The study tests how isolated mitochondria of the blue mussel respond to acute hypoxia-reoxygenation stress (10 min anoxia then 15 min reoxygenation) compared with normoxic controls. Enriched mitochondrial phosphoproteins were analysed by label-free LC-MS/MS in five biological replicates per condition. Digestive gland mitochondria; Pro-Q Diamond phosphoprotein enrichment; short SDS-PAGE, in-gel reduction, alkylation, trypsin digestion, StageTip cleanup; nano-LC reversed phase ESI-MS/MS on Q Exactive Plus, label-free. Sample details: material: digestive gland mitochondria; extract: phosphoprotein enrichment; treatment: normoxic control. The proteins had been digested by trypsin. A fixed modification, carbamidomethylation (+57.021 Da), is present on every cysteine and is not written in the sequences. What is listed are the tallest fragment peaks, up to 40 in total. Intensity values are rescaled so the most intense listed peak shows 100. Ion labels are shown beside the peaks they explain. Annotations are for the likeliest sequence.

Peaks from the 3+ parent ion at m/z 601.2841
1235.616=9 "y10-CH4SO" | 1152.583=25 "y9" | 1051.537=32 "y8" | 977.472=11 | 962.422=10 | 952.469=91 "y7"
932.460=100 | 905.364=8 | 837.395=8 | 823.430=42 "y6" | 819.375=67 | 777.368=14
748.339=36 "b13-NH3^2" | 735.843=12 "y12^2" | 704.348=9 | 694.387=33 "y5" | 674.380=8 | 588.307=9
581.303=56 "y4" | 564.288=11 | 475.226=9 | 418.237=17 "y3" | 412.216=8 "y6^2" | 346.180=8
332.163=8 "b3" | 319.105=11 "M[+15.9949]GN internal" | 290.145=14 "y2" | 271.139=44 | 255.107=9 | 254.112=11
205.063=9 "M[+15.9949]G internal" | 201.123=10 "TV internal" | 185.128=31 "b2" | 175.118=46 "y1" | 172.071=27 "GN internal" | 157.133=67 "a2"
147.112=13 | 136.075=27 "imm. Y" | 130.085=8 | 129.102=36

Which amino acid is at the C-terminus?
Arginine, R.

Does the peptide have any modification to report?
Yes, it carries oxidation on M3 and oxidation on M6.

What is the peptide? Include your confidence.
AIM[+15.9949]GNM[+15.9949]TVEEIYKDR - very high, 99%

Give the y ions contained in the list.
y1, y2, y3, y4, y5, y6, y7, y8, y9 and y12.

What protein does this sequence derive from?
FLOT (MEDL_56872, A0A8S3UFP1), residues 105 to 119.

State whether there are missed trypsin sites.
1, on the C-terminal side of K13.

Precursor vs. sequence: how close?
The mass error is -4.5 ppm, as the calculated m/z is 601.2868.